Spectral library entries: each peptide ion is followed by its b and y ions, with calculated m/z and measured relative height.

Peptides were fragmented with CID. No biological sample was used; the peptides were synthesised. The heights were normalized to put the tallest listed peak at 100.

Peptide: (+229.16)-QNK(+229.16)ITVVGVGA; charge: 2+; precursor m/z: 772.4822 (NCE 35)
* 358.2288 / 2 "b1"
* 402.2347 / 2 "y5"
* 472.2717 / 2 "b2"
* 501.3031 / 1 "y6"
* 522.3343 / 16 "b5^2"
* 536.8500 / 1 "y9^2"
* 571.8685 / 39 "b6^2"
* 621.4027 / 59 "b7^2"
* 649.9135 / 93 "b8^2"
* 699.4477 / 100 "b9^2"
* 715.4349 / 2 "y8"
* 727.9584 / 31 "b10^2"
* 829.5296 / 2 "b3"
* 942.6136 / 3 "b4"
* 1043.6614 / 2 "b5"
* 1142.7297 / 4 "b6"
* 1186.7357 / 2 "y10"
* 1241.7982 / 2 "b7"
* 1298.8197 / 1 "b8"

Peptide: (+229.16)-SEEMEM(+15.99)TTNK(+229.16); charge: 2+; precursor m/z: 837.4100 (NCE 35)
* 376.2757 / 33 "y1"
* 446.2448 / 33 "b2"
* 575.2874 / 100 "b3"
* 591.3663 / 33 "y3"
* 692.4140 / 33 "y4"
* 706.3279 / 67 "b4"

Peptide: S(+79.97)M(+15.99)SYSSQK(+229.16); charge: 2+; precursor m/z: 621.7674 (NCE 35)
* 315.0410 / 11 "b2"
* 376.2757 / 53 "y1"
* 402.0731 / 7 "b3"
* 421.2345 / 5 "y5^2"
* 464.7505 / 5 "y6^2"
* 504.3343 / 34 "y2"
* 538.2682 / 10 "y7^2"
* 565.1364 / 44 "b4"
* 591.3663 / 55 "y3"
* 652.1684 / 8 "b5"
* 678.3984 / 100 "y4"
* 739.2004 / 2 "b6"
* 841.4617 / 17 "y5"
* 867.2590 / 10 "b7"
* 928.4937 / 13 "y6"

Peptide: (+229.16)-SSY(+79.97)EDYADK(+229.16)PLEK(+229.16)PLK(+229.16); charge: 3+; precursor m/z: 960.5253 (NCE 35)
* 376.2757 / 4 "y1"
* 472.3389 / 4 "y4^2"
* 586.4125 / 9 "y3"
* 641.9286 / 7 "y7^2"
* 776.3065 / 2 "b4"
* 799.3630 / 4 "b9^2"
* 820.5576 / 100 "y8^2"
* 878.0710 / 6 "y9^2"
* 891.3334 / 18 "b5"
* 904.4314 / 3 "b11^2"
* 913.5895 / 4 "y10^2"
* 943.6705 / 8 "y4"
* 995.1212 / 23 "y11^2"
* 1052.6346 / 2 "y12^2"
* 1054.3967 / 4 "b6"
* 1072.7130 / 2 "y5"
* 1117.1560 / 1 "y13^2"
* 1125.4340 / 3 "b7"
* 1147.5817 / 5 "b13^2"
* 1185.7971 / 2 "y6"
* 1240.4608 / 32 "b8"
* 1252.6500 / 3 "b15^2"
* 1282.1869 / 2 "y15^2"
* 1282.8499 / 8 "y7"

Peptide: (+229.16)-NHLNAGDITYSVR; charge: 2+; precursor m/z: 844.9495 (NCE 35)
* 344.2131 / 27 "b1"
* 361.2194 / 5 "y3"
* 418.7325 / 1 "b6^2"
* 476.2459 / 20 "b7^2"
* 481.2720 / 19 "b2"
* 524.2827 / 6 "y4"
* 532.7880 / 3 "b8^2"
* 583.3118 / 4 "b9^2"
* 594.3561 / 36 "b3"
* 625.3304 / 7 "y5"
* 673.3466 / 8 "y12^2"
* 708.3990 / 36 "b4"
* 738.4145 / 100 "y6"
* 757.8937 / 7 "b12^2"
* 779.4362 / 20 "b5"
* 853.4414 / 3 "y7"
* 910.4629 / 17 "y8"
* 951.4846 / 90 "b7"
* 981.5000 / 21 "y9"
* 1064.5686 / 5 "b8"
* 1095.5430 / 47 "y10"
* 1208.6270 / 22 "y11"
* 1328.6797 / 5 "b10"
* 1345.6859 / 26 "y12"
* 1415.7117 / 3 "b11"
* 1514.7800 / 9 "b12"

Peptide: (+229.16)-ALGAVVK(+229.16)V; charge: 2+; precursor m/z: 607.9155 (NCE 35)
* 301.2073 / 45 "b1"
* 414.2914 / 36 "b2"
* 457.8155 / 2 "y7^2"
* 471.3128 / 23 "b3"
* 475.3441 / 35 "y2"
* 542.3500 / 36 "b4"
* 549.3760 / 100 "b7^2"
* 574.4125 / 42 "y3"
* 641.4184 / 40 "b5"
* 673.4810 / 26 "y4"
* 740.4868 / 27 "b6"
* 744.5181 / 16 "y5"
* 801.5396 / 66 "y6"
* 914.6236 / 42 "y7"

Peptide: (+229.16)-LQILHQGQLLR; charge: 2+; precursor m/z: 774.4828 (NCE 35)
* 288.2030 / 90 "y2"
* 343.2543 / 33 "b1"
* 401.2871 / 6 "y3"
* 417.7736 / 5 "b5^2"
* 426.2459 / 3 "y7^2"
* 471.3128 / 61 "b2"
* 481.8029 / 9 "b6^2"
* 482.7880 / 2 "y8^2"
* 510.3136 / 8 "b7^2"
* 529.3456 / 2 "y4"
* 539.3300 / 2 "y9^2"
* 574.3429 / 60 "b8^2"
* 584.3969 / 53 "b3"
* 586.3671 / 27 "y5"
* 603.3593 / 3 "y10^2"
* 630.8849 / 80 "b9^2"
* 687.4269 / 21 "b10^2"
* 697.4810 / 74 "b4"
* 714.4257 / 32 "y6"
* 834.5399 / 35 "b5"
* 851.4846 / 80 "y7"
* 962.5984 / 19 "b6"
* 964.5687 / 64 "y8"
* 1019.6199 / 6 "b7"
* 1077.6527 / 39 "y9"
* 1147.6785 / 13 "b8"
* 1205.7113 / 47 "y10"
* 1260.7626 / 100 "b9"
* 1373.8467 / 22 "b10"

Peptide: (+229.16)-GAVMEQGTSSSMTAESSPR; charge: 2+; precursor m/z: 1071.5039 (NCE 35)
* 358.2288 / 41 "b2"
* 359.2037 / 13 "y3"
* 446.2358 / 46 "y4"
* 457.2972 / 65 "b3"
* 483.2215 / 1 "y9^2"
* 575.2784 / 14 "y5"
* 588.3377 / 59 "b4"
* 620.7773 / 1 "y12^2"
* 646.3155 / 14 "y6"
* 649.2881 / 3 "y13^2"
* 713.3174 / 6 "y14^2"
* 717.3802 / 98 "b5"
* 747.3632 / 25 "y7"
* 843.3589 / 2 "y16^2"
* 845.4388 / 69 "b6"
* 878.4036 / 21 "y8"
* 892.8931 / 1 "y17^2"
* 902.4603 / 34 "b7"
* 965.4357 / 28 "y9"
* 1003.5080 / 34 "b8"
* 1052.4677 / 43 "y10"
* 1090.5400 / 17 "b9"
* 1139.4998 / 53 "y11"
* 1177.5720 / 13 "b10"
* 1240.5474 / 32 "y12"
* 1264.6041 / 11 "b11"
* 1297.5688 / 100 "y13"
* 1395.6445 / 14 "b12"
* 1425.6274 / 58 "y14"
* 1496.6923 / 15 "b13"
* 1554.6700 / 42 "y15"
* 1567.7294 / 11 "b14"
* 1685.7106 / 61 "y16"
* 1696.7720 / 38 "b15"
* 1783.8040 / 8 "b16"
* 1784.7789 / 22 "y17"
* 1855.8160 / 6 "y18"
* 1870.8361 / 14 "b17"
* 1967.8888 / 6 "b18"

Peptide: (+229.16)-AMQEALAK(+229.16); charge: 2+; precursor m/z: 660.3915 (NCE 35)
* 301.2073 / 40 "b1"
* 376.2757 / 67 "y1"
* 432.2478 / 30 "b2"
* 444.7712 / 2 "y6^2"
* 447.3128 / 64 "y2"
* 560.3969 / 86 "y3"
* 631.4340 / 78 "y4"
* 689.3490 / 60 "b4"
* 760.4766 / 100 "y5"
* 873.4702 / 59 "b6"
* 888.5352 / 36 "y6"
* 944.5073 / 46 "b7"
* 1019.5757 / 58 "y7"

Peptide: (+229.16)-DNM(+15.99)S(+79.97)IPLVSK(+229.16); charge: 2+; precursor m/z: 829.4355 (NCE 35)
* 345.1971 / 9 "b1"
* 376.2757 / 9 "y1"
* 459.2401 / 6 "b2"
* 463.3078 / 19 "y2"
* 562.3762 / 7 "y3"
* 606.2755 / 5 "b3"
* 657.3405 / 2 "y9^2"
* 675.4603 / 27 "y4"
* 772.5130 / 100 "y5"
* 773.2739 / 23 "b4"
* 885.5970 / 26 "y6"
* 886.3579 / 10 "b5"
* 1052.5955 / 3 "y7"
* 1096.4948 / 3 "b7"
* 1195.5631 / 8 "b8"
* 1199.6309 / 1 "y8"
* 1282.5952 / 1 "b9"
* 1313.6737 / 6 "y9"

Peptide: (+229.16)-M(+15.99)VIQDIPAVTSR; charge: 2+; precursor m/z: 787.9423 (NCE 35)
* 630.3569 / 18 "y6"
* 743.4410 / 100 "y7"
* 832.4436 / 55 "b5"
* 945.5276 / 18 "b6"
* 986.5266 / 9 "y9"
* 1099.6106 / 18 "y10"
* 1198.6790 / 9 "y11"

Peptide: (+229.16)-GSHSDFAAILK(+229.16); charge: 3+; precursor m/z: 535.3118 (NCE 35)
* 357.1744 / 5 "b5^2"
* 376.2757 / 56 "y1"
* 430.7086 / 13 "b6^2"
* 466.2272 / 51 "b7^2"
* 489.3598 / 64 "y2"
* 501.7458 / 65 "b8^2"
* 558.2878 / 100 "b9^2"
* 602.4438 / 24 "y3"
* 614.8298 / 58 "b10^2"
* 615.8558 / 19 "y9^2"
* 673.4810 / 11 "y4"
* 744.5181 / 3 "y5"
* 1002.4843 / 1 "b8"

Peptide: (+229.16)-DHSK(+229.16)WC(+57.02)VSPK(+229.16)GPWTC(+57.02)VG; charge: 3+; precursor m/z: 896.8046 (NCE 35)
* 335.1384 / 2 "y3"
* 345.1971 / 36 "b1"
* 436.1860 / 3 "y4"
* 463.7766 / 19 "b4^2"
* 482.2561 / 7 "b2"
* 556.8163 / 23 "b5^2"
* 567.3024 / 2 "y8^2"
* 569.2881 / 6 "b3"
* 615.8287 / 6 "y9^2"
* 622.2654 / 18 "y5"
* 636.8316 / 33 "b6^2"
* 659.3448 / 6 "y10^2"
* 686.3658 / 42 "b7^2"
* 708.8790 / 9 "y11^2"
* 719.3181 / 8 "y6"
* 729.8818 / 31 "b8^2"
* 776.3396 / 18 "y7"
* 778.4082 / 6 "b9^2"
* 881.9340 / 6 "y13^2"
* 926.5460 / 7 "b4"
* 957.0372 / 35 "b10^2"
* 985.5479 / 28 "b11^2"
* 1034.0742 / 5 "b12^2"
* 1060.5629 / 9 "y14^2"
* 1104.0790 / 16 "y15^2"
* 1112.6252 / 13 "b5"
* 1127.1139 / 13 "b13^2"
* 1133.5975 / 11 "y8"
* 1172.6084 / 100 "y16^2"
* 1177.6378 / 11 "b14^2"
* 1230.6503 / 66 "y9"
* 1257.6531 / 24 "b15^2"
* 1272.6560 / 5 "b6"
* 1307.1873 / 1 "b16^2"
* 1317.6823 / 34 "y10"
* 1371.7244 / 8 "b7"
* 1416.7507 / 8 "y11"
* 1458.7563 / 6 "b8"
* 1576.7814 / 7 "y12"
* 1762.8606 / 4 "y13"

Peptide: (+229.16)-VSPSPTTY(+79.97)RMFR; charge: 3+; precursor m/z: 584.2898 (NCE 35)
* 175.1190 / 11 "y1"
* 305.1681 / 7 "y4^2"
* 322.1874 / 18 "y2"
* 329.2386 / 32 "b1"
* 416.2707 / 50 "b2"
* 426.6830 / 9 "y5^2"
* 453.2278 / 13 "y3"
* 477.2068 / 13 "y6^2"
* 513.3234 / 10 "b3"
* 527.7307 / 15 "y7^2"
* 576.2570 / 37 "y8^2"
* 600.3555 / 100 "b4"
* 609.3290 / 6 "y4"
* 619.7730 / 14 "y9^2"
* 649.8208 / 26 "b9^2"
* 668.2994 / 26 "y10^2"
* 697.4082 / 12 "b5"
* 711.8154 / 22 "y11^2"
* 715.3411 / 36 "b10^2"
* 788.8752 / 81 "b11^2"
* 798.4559 / 74 "b6"
* 852.3586 / 13 "y5"
* 899.5035 / 3 "b7"
* 953.4063 / 13 "y6"
* 1054.4540 / 7 "y7"
* 1142.5332 / 1 "b8"
* 1151.5067 / 6 "y8"
* 1238.5388 / 2 "y9"